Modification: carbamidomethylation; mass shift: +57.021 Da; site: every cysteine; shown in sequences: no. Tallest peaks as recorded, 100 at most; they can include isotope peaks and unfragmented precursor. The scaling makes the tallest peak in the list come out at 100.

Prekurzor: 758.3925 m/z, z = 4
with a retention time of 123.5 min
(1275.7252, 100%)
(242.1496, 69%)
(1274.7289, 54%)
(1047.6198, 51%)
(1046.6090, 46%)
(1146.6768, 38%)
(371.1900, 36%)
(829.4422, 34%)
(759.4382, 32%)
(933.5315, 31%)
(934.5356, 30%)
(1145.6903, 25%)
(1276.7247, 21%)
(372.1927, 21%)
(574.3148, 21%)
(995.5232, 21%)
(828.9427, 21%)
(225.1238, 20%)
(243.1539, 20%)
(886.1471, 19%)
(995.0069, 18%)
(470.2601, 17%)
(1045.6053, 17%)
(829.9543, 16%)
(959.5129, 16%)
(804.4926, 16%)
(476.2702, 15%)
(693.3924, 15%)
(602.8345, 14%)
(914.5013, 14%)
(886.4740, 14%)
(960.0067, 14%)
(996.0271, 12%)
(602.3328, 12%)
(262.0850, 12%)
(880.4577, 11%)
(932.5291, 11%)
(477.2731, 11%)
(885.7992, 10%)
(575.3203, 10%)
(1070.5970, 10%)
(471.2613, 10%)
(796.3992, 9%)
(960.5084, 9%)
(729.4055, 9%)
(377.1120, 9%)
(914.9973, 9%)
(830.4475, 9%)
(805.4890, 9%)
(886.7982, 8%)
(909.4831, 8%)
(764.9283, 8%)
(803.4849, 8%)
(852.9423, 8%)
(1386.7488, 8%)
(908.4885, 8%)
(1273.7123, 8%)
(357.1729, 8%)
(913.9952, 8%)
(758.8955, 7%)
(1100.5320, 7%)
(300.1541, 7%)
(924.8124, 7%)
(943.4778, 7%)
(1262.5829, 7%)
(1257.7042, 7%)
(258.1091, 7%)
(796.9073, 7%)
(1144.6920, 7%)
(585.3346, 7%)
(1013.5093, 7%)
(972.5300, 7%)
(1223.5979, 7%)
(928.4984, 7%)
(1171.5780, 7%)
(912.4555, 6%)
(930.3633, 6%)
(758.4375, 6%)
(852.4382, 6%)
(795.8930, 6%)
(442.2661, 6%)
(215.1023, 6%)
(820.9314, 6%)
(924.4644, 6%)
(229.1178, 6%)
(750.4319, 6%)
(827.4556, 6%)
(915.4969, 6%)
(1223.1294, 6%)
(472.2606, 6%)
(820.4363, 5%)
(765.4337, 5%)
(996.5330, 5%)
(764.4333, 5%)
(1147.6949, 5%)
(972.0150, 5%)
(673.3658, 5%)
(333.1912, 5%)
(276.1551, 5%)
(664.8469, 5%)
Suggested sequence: DVIKEIEDFDGLEALRLEGNTVGVEAAK (90%)
Modifications: none
Error: -4.9 ppm
Share of listed intensity explained: 14%
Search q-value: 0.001
Ion assignments:
m/z 574.31: y6
m/z 764.43: y15^2+
m/z 828.94: y16^2+
m/z 914.00: y18^2+
m/z 1223.60: y23^2+
m/z 972.53: y27^3+
m/z 215.10: b2
m/z 585.33: b5
m/z 827.46: b7
m/z 820.44: y16-NH3^2+
m/z 924.46: b8-H2O
m/z 575.32: y6 13C
m/z 764.93: y15^2+ 13C
m/z 765.43: y15^2+ 13C2
m/z 820.93: y16-NH3^2+ 13C
m/z 829.44: y16^2+ 13C
m/z 914.50: y18^2+ 13C
m/z 915.00: y18^2+ 13C2
m/z 915.50: y18^2+ 13C3

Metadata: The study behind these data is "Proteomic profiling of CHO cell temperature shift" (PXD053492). Taxon: Cricetulus griseus. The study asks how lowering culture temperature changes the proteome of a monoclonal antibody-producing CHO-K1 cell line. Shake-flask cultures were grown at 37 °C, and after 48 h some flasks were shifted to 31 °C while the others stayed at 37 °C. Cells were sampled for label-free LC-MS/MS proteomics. Sample conditions: strain: CHO-K1 (monoclonal antibody producing); material: cells; medium: SFM-II; treatment: 37 °C (no shift). Proteins were proteolysed with trypsin. The measurements used Orbitrap Eclipse as the mass spectrometer and HCD for fragmentation.